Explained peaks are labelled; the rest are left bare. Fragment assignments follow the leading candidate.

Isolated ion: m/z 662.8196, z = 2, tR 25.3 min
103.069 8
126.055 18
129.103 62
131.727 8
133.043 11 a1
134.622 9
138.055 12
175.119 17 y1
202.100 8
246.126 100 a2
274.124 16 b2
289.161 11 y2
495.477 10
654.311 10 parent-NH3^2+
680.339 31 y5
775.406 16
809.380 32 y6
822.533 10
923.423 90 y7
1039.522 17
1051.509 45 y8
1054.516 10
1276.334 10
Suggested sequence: C[+57.0215]LKNEYVENR - 99%
Mods: carbamidomethylation on C1; Mass error: +0.4 ppm; Share of listed intensity explained: 65%; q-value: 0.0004; Protein match: COX assembly mitochondrial protein 2 homolog (CMC2, Q9NRP2); Residues: 47-56; Order taken from the database: C1-L2, Y6-E8

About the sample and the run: The sample was obtained from Homo sapiens. Recorded for this sample: run type: fraction series; material: kidney cortex biopsy, pooled; fraction: gel slice 23. Protease: trypsin. Acquisition instrument: Q Exactive HF.